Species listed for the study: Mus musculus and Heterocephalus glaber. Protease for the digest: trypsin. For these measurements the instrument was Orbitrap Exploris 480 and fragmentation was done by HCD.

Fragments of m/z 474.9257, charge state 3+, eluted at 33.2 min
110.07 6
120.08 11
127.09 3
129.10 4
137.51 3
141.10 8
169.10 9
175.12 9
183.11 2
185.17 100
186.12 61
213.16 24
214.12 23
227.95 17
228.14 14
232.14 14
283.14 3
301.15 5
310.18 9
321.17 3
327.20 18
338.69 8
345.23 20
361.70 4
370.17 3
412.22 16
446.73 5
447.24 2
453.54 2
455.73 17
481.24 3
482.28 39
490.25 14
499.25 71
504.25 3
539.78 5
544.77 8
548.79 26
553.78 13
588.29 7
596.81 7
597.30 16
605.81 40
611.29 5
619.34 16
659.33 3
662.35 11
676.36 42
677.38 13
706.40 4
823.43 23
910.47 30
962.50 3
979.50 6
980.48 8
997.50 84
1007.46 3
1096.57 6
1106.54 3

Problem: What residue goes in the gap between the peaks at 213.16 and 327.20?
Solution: The interval measures 114.04 and matches asparagine (N), residue mass 114.04.

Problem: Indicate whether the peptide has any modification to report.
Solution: The answer is no.

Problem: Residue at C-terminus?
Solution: Arginine, i.e. R.

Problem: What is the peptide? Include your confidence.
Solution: VINVSSFGHHLGR (confident)

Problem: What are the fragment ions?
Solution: 175.12 -> y1; 232.14 -> y2; 345.23 -> y3; 482.28 -> y4; 619.34 -> y5; 310.18 -> y5^2; 676.36 -> y6; 338.69 -> y6^2; 823.43 -> y7; 412.22 -> y7^2; 910.47 -> y8; 455.73 -> y8^2; 997.50 -> y9; 499.25 -> y9^2; 1096.57 -> y10; 548.79 -> y10^2; 605.81 -> y11^2; 662.35 -> y12^2; 213.16 -> b2; 327.20 -> b3; 446.73 -> y8-H2O^2; 979.50 -> y9-H2O; 980.48 -> y9-NH3; 490.25 -> y9-H2O^2; 596.81 -> y11-H2O^2; 597.30 -> y11-NH3^2; 185.17 -> a2; 186.12 -> int(NV-CO); 214.12 -> int(NV); 228.14 -> int(IN); 283.14 -> int(NVS-H2O); 301.15 -> int(NVS); 110.07 -> H immonium; 120.08 -> F immonium